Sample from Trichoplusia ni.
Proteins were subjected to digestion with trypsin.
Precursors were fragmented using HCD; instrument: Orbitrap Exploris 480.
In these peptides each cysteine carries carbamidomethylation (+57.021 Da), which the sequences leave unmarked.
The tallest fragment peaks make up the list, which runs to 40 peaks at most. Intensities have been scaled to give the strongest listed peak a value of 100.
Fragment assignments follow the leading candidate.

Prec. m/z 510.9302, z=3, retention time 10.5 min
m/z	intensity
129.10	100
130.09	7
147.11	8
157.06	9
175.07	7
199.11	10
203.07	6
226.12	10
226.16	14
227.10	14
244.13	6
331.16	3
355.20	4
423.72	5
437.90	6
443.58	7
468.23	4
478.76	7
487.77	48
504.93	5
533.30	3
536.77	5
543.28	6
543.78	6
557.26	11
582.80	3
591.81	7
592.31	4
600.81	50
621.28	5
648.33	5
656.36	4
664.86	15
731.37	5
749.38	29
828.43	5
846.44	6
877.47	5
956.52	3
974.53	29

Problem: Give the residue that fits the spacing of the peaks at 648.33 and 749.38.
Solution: The gap is 101.05, which matches threonine (T), residue mass 101.05.

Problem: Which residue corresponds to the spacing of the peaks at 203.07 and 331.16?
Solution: Gap 128.09: lysine (K), residue mass 128.09.

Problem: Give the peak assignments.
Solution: 147.11 y1 +K; 533.30 y4 +RTE; 648.33 y5 +D; 749.38 y6 +T; 877.47 y7 +K; 974.53 y8 +P; 487.77 y8^2; 600.81 y10^2 +PE; 664.86 y11^2 +K; 443.58 y11^3; 203.07 b2 +SD; 331.16 b3 +K; 557.26 b5 +PE; 129.10 y1-H2O; 130.09 y1-NH3; 731.37 y6-H2O; 956.52 y8-H2O; 478.76 y8-H2O^2; 543.28 y9-H2O^2; 591.81 y10-H2O^2; 592.31 y10-NH3^2; 175.07 a2; 504.93 prec-H2O^3; 199.11 int. PE-CO; 226.16 int. KP; 227.10 int. PE; 244.13 int. DK; 355.20 int. KPE; 543.78 y9-H2O^2+i

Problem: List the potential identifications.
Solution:
  SDKPEPKTDRTEK, 0.99